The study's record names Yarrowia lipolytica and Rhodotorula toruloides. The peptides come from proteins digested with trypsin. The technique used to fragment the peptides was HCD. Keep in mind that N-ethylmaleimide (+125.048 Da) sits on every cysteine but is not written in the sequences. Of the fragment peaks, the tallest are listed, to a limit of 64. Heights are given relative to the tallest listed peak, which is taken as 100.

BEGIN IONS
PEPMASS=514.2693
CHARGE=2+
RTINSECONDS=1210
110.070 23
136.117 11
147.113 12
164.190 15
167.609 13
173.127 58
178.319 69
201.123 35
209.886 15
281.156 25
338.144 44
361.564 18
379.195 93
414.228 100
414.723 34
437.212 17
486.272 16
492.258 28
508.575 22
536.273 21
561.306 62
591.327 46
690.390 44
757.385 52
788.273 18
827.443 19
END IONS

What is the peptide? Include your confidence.
AEHVVYGPR, secure, 99%

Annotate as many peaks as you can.
492.258 (y4), 591.327 (y5), 690.390 (y6), 827.443 (y7), 414.228 (y7 2+), 338.144 (b3), 437.212 (b4), 536.273 (b5), 110.070 (imm(H))

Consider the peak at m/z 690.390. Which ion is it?
Peak at m/z 690.390, assigned y6: the last 6 residues (VVYGPR), charge 1+.

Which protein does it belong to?
AMP-activated protein kinase beta subunit (Rt10032_c26g6793, A0A511KSA1, Rhodotorula toruloides), residues 150 to 158 (not unique: other genes encoding it, 2).

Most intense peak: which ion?
The identity of the m/z 414.228 peak is y7 2+: the last 7 residues (HVVYGPR), charge 2+.

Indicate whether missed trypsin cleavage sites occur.
No missed sites.